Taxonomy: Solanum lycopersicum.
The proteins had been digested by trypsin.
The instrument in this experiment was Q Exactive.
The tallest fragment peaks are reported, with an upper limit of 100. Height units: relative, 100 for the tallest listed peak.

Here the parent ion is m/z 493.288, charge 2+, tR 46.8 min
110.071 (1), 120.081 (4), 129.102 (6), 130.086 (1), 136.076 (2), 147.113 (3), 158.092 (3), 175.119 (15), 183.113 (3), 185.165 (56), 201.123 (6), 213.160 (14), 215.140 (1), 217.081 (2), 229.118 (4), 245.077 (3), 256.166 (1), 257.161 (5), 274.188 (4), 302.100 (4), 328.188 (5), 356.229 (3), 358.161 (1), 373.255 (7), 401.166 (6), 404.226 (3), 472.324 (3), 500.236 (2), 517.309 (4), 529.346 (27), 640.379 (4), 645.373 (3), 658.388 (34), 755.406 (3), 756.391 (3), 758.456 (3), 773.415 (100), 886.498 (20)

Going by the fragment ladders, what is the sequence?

The 2+ precursor ion, m/z 493.288, has neutral mass 984.561 Da.

In the y series, reading runs from the C-terminus and begins at water plus a proton (19.018):
y1 175.119: +156.101 = R
y2 274.188: +99.069 = V
y3 373.255: +99.067 = V
y4 472.324: +99.069 = V
y5 529.346: +57.022 = G
y6 658.388: +129.042 = E
y7 773.415: +115.027 = D
y8 886.498: +113.083 = L/I
Step from the last y ion to MH+: 99.07 = V

Reading the b ions from the N-terminus, with a proton (1.007) as the start:
b2 213.160: +212.153 = a gap consistent with L/I + V
b3 328.188: +115.028 = D

Sequence matched: VLDEGVVVR (theoretical mass 984.560 Da). Telling L from I takes more than these masses.

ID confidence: 99%
Assignments:
158.09 → y1-17
175.12 → y1
185.17 → a2
201.12 → int(LD-28)
213.16 → b2
217.08 → int(DE-28)
229.12 → int(LD)
245.08 → int(DE)
256.17 → int(GVV)
257.16 → y2-17
274.19 → y2
302.10 → int(DEG)
328.19 → b3
356.23 → y3-17
358.16 → int(LDE)
373.26 → y3
401.17 → int(DEGV)
472.32 → y4
529.35 → y5
640.38 → y6-18
658.39 → y6
755.41 → y7-18
756.39 → y7-17
773.42 → y7
886.50 → y8